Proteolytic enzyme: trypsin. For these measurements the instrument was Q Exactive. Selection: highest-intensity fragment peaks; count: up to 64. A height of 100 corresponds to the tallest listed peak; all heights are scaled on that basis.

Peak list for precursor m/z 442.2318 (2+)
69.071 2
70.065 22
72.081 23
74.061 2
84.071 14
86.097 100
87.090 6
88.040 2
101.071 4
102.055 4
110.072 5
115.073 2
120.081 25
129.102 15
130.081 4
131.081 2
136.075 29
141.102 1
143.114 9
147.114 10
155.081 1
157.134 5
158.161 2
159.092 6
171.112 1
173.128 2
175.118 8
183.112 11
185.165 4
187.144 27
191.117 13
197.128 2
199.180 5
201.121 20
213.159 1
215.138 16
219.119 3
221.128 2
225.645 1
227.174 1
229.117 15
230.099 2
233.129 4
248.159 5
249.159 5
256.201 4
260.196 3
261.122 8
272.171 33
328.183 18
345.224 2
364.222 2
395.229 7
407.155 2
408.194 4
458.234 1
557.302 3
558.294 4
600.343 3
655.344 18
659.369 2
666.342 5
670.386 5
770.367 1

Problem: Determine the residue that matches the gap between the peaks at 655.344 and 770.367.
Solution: The residue matching the gap of 115.023 is aspartate (D), residue mass 115.027.

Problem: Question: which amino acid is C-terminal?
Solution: K (lysine).

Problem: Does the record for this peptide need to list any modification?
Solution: No reportable modification.

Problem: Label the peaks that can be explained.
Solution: y1+ at 147.114; y2+ at 248.159; y3+ at 395.229; y4+ at 558.294; y5+ at 655.344; y6+ at 770.367; b2+ at 229.117; y1-H2O+ at 129.102; a2+ at 201.121; internal PY-CO at 233.129; internal PY at 261.122; internal PYF at 408.194; Imm-P at 70.065; Imm-T at 74.061; Imm-L/I at 86.097; Imm-D at 88.040; Imm-F at 120.081; Imm-Y at 136.075

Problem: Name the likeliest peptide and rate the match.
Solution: IDPYFTK
Probability correct: 99%
Could also be: none found